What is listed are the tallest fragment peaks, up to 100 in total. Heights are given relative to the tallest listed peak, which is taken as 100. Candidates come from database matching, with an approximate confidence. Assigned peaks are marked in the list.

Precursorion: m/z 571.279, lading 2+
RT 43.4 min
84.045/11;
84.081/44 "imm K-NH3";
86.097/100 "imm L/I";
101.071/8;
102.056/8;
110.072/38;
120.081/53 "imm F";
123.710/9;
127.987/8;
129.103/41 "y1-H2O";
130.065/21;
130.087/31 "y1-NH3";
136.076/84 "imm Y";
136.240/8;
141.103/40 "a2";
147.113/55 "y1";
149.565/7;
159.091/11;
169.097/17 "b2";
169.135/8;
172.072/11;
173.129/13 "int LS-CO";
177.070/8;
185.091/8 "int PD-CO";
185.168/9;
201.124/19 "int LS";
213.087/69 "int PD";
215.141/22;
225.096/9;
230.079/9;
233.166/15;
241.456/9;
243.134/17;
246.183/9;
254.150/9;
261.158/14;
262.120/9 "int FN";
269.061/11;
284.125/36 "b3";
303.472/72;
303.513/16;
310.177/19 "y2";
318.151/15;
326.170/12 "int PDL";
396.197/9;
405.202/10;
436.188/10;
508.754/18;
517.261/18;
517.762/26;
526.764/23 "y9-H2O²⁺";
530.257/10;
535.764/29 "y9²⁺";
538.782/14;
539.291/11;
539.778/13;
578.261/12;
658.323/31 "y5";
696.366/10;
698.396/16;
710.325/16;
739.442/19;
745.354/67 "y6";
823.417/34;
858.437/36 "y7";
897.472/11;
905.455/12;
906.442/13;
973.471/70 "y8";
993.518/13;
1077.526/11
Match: APDLSSFNYK [0.99]
Modifications: none
Formula: C52H76N12O17
Cleavages seen: 7 of 9
Protein's organism: Drosophila melanogaster
Neutral mass: 1140.543 Da
Residues whose order the peaks leave open: S6-N8

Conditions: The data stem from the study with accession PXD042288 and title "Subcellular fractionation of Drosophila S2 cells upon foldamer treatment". Biological source: Drosophila melanogaster. Conditions of this sample: material: cultured cells; medium: Schneider's Drosophila medium; time: 48 h. Cleavage enzyme: trypsin. MS/MS on Q Exactive HF, fragmentation by HCD.